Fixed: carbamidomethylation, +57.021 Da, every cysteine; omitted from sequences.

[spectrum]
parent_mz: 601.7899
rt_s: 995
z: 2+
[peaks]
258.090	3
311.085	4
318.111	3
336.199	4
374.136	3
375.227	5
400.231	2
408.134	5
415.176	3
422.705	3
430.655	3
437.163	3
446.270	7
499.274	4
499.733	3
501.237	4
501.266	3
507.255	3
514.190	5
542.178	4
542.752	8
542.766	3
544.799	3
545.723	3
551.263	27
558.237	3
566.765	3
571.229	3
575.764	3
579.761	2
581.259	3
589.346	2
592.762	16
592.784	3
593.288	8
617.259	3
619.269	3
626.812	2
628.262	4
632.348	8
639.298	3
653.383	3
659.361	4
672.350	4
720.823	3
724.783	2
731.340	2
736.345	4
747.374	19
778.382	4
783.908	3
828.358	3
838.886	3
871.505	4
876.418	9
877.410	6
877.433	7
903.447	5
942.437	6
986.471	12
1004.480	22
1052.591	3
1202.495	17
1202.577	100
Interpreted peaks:
1202.58  parent
551.26  y9^2
1004.48  y8
747.37  y6
986.47  y8-H2O
876.42  y7
542.75  y9-NH3^2
632.35  y5
593.29  parent-NH3^2
446.27  y4
375.23  y3
592.78  parent-H2O^2
828.36  b7
571.23  b5
Sequences that fit:
1. TPQEDWAISR, probability 99%
Mods: none; Molecular formula: C52H79N15O18; Intensity explained: 55%; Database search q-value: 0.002; Organism: Akkermansia muciniphila; Peptide ends: one end was not made by the enzyme

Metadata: The sample was obtained from Akkermansia muciniphila ATCC BAA-835. Recorded for this sample: strain: ATCC BAA-835; treatment: monoculture; medium: BHI base medium; material: cell pellet; time: 24 h. Digestion: trypsin. For these measurements the instrument was timsTOF Pro.